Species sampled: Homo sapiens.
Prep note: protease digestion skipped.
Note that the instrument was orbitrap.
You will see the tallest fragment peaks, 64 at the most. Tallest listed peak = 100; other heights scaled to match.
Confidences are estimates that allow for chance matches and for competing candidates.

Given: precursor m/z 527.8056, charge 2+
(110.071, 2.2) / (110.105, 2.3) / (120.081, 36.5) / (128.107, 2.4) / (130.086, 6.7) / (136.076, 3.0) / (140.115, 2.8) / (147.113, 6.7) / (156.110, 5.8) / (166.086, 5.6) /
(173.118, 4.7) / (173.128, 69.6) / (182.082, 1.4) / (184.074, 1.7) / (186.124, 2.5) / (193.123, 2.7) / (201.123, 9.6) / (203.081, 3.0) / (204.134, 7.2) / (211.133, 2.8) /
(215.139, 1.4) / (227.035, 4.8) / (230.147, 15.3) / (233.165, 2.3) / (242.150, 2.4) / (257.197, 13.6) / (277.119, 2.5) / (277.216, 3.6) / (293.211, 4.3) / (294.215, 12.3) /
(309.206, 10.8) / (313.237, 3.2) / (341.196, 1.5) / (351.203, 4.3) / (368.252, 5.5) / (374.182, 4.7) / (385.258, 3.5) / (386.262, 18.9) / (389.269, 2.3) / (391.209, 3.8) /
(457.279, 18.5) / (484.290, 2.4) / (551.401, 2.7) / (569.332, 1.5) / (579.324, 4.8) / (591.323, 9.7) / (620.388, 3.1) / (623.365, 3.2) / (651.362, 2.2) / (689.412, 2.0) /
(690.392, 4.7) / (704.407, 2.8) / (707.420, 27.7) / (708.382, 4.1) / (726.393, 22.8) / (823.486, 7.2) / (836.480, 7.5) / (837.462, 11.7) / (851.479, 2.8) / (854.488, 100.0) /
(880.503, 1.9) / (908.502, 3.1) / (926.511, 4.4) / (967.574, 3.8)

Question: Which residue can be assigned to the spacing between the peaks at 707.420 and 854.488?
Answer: Taking the difference yields 147.068, in agreement with phenylalanine (F), residue mass 147.068.

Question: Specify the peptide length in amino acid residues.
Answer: 9 residues.

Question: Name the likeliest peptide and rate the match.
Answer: SLFSRLFGK
Assignment confidence: 0.99

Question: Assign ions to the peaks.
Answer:
imm F: 120.081
y1-NH3: 130.086
y1: 147.113
a2: 173.128
y2-H2O: 186.124
b2: 201.123
y2: 204.134
y3: 351.203
FSR internal: 391.209
y8 2+: 484.290
b5: 591.323
y5: 620.388
y6-H2O: 689.412
y6-NH3: 690.392
b6: 704.407
y6: 707.420
a7: 823.486
y7-H2O: 836.480
y7-NH3: 837.462
b7: 851.479
y7: 854.488
a8: 880.503
b8: 908.502
y8: 967.574

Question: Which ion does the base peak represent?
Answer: At m/z 854.488: y7, corresponding to the last 7 residues (FSRLFGK), charge 1+.

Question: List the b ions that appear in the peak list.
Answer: b2, b5, b6, b7 and b8.

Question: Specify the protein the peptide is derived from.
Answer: ADP-ribosylation factor 4 (ARF4, P18085), residues 7 to 15.